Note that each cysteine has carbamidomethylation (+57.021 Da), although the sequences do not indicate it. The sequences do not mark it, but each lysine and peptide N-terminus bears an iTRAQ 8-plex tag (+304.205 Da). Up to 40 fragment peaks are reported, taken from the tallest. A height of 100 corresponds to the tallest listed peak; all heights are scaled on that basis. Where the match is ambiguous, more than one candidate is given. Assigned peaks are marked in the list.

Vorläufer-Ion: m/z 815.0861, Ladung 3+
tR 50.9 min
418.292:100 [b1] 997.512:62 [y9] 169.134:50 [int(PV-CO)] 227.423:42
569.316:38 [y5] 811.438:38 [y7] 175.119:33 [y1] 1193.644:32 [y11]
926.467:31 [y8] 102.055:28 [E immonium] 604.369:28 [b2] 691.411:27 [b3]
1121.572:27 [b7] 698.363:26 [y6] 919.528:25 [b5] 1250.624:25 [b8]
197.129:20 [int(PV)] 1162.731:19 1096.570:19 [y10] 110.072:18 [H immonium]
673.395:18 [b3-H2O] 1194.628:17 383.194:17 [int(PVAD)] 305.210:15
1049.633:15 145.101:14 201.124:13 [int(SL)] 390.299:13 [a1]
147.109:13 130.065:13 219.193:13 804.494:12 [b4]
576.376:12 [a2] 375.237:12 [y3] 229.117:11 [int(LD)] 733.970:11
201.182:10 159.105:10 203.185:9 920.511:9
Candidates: {"LWSLDSDEPVADIEGHTVR": "99%"}
PTMs: only the fixed ones
Molecular formula: C100[13C]7H167N28[15N]O36
Monoisotopic mass: 2442.2334 Da
Precursor error: +1.3 ppm
Intensity explained: 78%
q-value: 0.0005
Measured neutral mass: 2442.236 Da

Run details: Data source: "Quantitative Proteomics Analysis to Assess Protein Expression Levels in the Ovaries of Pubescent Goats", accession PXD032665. Species sampled: Capra hircus. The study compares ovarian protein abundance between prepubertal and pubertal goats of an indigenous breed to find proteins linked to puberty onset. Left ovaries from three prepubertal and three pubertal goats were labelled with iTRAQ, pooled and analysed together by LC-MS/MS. Conditions of this sample: strain: Anhui white goat; material: ovary; itraq mix: prepubertal and pubertal ovaries. Digested with trypsin. The data come from Q Exactive HF.